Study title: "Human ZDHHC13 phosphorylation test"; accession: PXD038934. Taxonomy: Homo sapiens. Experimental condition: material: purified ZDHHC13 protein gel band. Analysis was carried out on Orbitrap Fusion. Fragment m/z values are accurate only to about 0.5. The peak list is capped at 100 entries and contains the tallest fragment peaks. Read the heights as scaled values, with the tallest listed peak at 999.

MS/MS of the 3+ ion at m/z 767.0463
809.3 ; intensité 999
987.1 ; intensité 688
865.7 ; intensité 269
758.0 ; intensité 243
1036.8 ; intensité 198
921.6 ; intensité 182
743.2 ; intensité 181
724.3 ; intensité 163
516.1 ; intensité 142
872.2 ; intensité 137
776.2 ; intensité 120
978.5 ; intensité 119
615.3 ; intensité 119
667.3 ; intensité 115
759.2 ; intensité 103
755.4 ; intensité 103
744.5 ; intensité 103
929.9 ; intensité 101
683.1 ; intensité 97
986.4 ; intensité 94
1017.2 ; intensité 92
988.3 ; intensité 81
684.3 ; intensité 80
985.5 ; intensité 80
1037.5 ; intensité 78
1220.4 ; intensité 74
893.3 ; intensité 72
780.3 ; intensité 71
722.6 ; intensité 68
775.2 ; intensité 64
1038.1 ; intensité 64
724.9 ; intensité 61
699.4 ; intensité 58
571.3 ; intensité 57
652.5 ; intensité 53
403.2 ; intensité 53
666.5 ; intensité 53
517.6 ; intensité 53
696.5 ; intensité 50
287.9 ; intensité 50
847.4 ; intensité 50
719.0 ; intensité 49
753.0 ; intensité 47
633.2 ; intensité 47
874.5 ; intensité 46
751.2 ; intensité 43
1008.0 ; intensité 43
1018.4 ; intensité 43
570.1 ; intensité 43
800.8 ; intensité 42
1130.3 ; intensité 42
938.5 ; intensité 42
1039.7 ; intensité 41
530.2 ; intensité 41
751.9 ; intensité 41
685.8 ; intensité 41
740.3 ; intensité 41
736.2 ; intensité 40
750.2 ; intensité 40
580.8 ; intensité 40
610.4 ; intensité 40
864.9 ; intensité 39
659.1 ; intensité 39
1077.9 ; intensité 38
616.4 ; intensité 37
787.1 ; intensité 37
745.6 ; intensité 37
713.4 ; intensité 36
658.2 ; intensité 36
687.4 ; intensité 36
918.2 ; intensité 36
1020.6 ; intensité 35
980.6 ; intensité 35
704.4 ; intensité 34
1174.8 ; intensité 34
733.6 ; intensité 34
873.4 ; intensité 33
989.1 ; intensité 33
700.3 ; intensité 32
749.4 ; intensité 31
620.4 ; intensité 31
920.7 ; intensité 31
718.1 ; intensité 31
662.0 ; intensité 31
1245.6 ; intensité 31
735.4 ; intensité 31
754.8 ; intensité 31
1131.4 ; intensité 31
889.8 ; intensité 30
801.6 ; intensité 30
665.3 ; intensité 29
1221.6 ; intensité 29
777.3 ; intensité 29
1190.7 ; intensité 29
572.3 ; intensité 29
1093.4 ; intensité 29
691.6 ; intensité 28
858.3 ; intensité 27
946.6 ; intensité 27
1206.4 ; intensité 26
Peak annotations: 865.7 is y15^2 | 929.9 is y16^2 +Q | 987.1 is y17^2 +D | 1036.8 is y18^2 +V | 683.1 is b7 | 740.3 is b8 +G | 809.3 is b16^2 or y14^2
Best match: GAVVDQLGGDLNS[Phospho]TPLHWAIR
Certainty: likely
Other candidates: GAVVDQLGGDLNST[Phospho]PLHWAIR, unlikely
The fragments leave the site open.
From protein: Palmitoyltransferase ZDHHC13 (ZDHHC13, Q8IUH4)
Protein positions: 105-125
Organism: Homo sapiens
Precursor neutral mass: 2298.117 Da